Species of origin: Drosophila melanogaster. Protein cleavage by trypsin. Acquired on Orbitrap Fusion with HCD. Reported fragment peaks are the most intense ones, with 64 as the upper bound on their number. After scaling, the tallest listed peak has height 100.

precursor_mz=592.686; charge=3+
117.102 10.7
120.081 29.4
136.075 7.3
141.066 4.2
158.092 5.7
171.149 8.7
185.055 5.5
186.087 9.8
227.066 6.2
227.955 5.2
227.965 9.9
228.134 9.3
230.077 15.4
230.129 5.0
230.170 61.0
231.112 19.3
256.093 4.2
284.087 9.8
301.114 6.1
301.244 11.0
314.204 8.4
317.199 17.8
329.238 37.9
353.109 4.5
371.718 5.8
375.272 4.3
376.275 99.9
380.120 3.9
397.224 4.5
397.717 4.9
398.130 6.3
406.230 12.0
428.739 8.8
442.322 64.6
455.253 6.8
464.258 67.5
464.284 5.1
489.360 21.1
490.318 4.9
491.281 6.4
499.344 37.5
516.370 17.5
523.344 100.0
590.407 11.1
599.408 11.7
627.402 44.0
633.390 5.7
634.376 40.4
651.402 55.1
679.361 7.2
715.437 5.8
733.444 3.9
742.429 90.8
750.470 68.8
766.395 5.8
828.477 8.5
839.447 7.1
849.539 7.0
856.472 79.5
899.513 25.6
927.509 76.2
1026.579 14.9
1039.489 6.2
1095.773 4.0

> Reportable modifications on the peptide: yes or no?
Yes. To be listed: a TMT 6/10/11-plex tag on the N-terminus and a TMT 6/10/11-plex tag on K12.

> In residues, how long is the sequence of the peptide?
It has 12 residues.

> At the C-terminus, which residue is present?
Lysine, written K.

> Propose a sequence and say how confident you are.
1. [TMT6plex]-VLGQDNAVVQFK[TMT6plex] (confidence 99%)

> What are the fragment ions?
y2 523.344
y1 376.275
b5 742.429
b6 856.472
b7 927.509
y4 750.470
b2 442.322
tag ion 230.170
y3 651.402
b4 627.402
y3-NH3 634.376
b1 329.238
b3 499.344
imm. F 120.081
a7 899.513
DN internal 230.077
b8 1026.579
a4 599.408
a1 301.244
GQ internal 186.087
VQ internal 228.134
a6 828.477
b6-NH3 839.447
y5 849.539
GQD internal 301.114
y3-H2O 633.390
GQ-CO internal 158.092
y4-NH3 733.444